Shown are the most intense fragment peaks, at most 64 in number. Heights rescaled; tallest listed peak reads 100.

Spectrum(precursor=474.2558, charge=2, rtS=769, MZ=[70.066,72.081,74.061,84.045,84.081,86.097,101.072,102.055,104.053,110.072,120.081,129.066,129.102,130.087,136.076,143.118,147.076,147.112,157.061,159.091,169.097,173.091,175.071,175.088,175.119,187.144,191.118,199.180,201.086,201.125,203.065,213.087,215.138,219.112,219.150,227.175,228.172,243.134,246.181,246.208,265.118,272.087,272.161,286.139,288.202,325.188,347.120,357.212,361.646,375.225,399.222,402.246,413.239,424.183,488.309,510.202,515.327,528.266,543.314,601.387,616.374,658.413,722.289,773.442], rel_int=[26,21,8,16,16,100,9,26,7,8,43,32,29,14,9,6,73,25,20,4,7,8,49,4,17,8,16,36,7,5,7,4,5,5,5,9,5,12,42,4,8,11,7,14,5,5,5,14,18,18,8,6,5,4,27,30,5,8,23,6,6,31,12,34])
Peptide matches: {"SSDGLLEVK": "secure, 99%"}
Calculated monoisotopic mass: 946.4971 Da
Mass error: -0.1 ppm
Intensity explained: 64%
Backbone bonds with an ion: 7 of 8
Precursor neutral mass: 946.497 Da
Order not fixed by the main ion series: none
Ions assigned: immonium L/I at 86.097 | a2 at 147.076 | b2 at 175.071 | y2 at 246.181 | int. LL-CO at 199.180 | y7 at 773.442 | y6 at 658.413 | y1-H2O at 129.102 | y4 at 488.309 | immonium E at 102.055 | y1 at 147.112 | immonium V at 72.081 | b2-H2O at 157.061 | y3 at 375.225 | immonium K-NH3 at 84.081 | immonium E-H2O at 84.045 | y3-H2O at 357.212 | y1-NH3 at 130.087 | int. DGL at 286.139 | int. LE at 243.134 | b3-H2O at 272.087 | int. LL at 227.175 | int. DGLL at 399.222 | int. SD at 203.065 | y5 at 601.387 | int. LE-CO at 215.138 | int. GLLE at 413.239 | b4 at 347.120 | y2-H2O at 228.172

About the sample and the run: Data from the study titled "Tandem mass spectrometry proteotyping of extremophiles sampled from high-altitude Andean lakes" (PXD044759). Sample conditions: organism: unclassified Chromatiaceae bacterium; strain: isolate SS13; material: cells. The proteins were cleaved with trypsin. Data acquired on Q Exactive HF.